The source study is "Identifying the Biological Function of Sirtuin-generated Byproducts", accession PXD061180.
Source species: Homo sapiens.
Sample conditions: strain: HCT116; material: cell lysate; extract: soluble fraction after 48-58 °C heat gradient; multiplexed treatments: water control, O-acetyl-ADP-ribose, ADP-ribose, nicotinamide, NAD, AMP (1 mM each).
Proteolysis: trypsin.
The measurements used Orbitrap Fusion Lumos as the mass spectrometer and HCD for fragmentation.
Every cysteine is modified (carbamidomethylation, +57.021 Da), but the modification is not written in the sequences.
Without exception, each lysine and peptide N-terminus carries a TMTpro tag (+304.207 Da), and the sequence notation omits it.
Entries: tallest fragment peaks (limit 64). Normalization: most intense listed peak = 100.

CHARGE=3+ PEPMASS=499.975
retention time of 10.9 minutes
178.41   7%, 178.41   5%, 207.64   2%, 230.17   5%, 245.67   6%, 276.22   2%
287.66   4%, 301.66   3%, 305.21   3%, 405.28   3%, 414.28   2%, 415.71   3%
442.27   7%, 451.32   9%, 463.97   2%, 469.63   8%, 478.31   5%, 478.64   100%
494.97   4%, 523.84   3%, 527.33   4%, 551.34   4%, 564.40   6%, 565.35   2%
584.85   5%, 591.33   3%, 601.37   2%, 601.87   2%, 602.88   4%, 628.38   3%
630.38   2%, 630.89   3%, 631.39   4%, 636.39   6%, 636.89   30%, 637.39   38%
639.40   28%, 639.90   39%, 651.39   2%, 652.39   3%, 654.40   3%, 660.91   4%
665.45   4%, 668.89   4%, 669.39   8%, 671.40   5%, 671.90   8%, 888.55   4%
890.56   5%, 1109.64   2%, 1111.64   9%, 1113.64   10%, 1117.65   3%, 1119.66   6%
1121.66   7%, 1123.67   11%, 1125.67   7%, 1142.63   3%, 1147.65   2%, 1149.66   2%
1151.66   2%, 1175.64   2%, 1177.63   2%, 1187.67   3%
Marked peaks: 451.32 is y1 +K, 564.40 is y2 +L, 665.45 is y3 +T, 890.56 is y5 +PQ, 523.84 is y6 2+ +R, 591.33 is b2-NH3, 478.64 is precursor-CH4SO 3+, 305.21 is whole tag
Leading candidate: M[Oxidation]RPQTLK
Conf.: strong, 90%
Monoisotopic mass: 1496.8994 Da
Intensity explained: 27%
Cleavages seen: 5 of 6
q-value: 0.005
Measured neutral mass: 1496.903 Da
Order not shown by the fragments: P3-Q4